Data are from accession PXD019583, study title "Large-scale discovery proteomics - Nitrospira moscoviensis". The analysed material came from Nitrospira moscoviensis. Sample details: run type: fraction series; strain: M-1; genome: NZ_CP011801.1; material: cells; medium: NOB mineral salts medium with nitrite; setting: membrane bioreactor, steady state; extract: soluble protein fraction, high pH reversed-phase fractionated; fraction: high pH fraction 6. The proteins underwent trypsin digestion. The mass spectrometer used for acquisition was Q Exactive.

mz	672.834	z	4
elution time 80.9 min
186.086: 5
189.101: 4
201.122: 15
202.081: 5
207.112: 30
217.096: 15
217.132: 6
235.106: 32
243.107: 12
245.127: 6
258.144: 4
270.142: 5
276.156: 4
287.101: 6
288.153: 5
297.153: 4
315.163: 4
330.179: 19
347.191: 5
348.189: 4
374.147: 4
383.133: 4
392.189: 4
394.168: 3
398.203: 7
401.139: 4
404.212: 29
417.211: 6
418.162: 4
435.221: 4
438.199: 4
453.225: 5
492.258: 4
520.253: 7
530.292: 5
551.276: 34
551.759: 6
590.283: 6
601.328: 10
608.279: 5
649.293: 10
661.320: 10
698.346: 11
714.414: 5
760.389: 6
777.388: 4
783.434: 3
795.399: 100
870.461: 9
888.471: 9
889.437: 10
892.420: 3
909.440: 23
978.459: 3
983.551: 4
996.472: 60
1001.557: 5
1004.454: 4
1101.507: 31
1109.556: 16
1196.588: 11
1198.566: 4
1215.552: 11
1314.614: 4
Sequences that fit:
1) KSTNVALSSIMGGQVNPDEVAHFMR (99%)
Modified residues: none
Chemical formula: C114H186N34O37S2
Backbone bonds with an ion: 14 of 24
Protein match: Pyruvate:ferredoxin oxidoreductase alpha subunit (forA, A0A0K2G835)
Position in protein: 418-442
Taxon: Nitrospira moscoviensis
Observed mass: 2687.307 Da
Residues the ladder does not order: K1-V5, M11-Q14, F23-R25
Peak assignments: 207.11 [b(4)-H2O^2]; 243.11 [int GGQ]; 270.14 [int LSS-H2O]; 288.15 [int LSS]; 297.15 [int TNV-H2O]; 315.16 [int TNV]; 374.15 [int MGGQ]; 453.23 [y(3)]; 530.29 [b(5)]; 590.28 [y(4)]; 601.33 [b(6)]; 608.28 [y(10)^2]; 649.29 [y(11)-NH3^2]; 661.32 [y(5)]; 714.41 [b(7)]; 760.39 [y(6)]; 783.43 [b(8)-H2O]; 870.46 [b(9)-H2O]; 888.47 [b(9)]; 889.44 [y(7)]; 892.42 [y(16)-NH3^2]; 983.55 [b(10)-H2O]; 1001.56 [b(10)]; 1004.45 [y(8)]; 1101.51 [y(9)]; 1215.55 [y(10)]; 1314.61 [y(11)]
Further peaks fit a co-eluting peptide: FSISNPFFGAEK (2+), giving 235.11 [b(2)]; 276.16 [y(2)]; 347.19 [y(3)]; 348.19 [b(3)]; 404.21 [y(4)]; 435.22 [b(4)]; 551.28 [y(5)]; 698.35 [y(6)]; 795.40 [y(7)]; 909.44 [y(8)]; 996.47 [y(9)]; 1109.56 [y(10)]; 1196.59 [y(11)]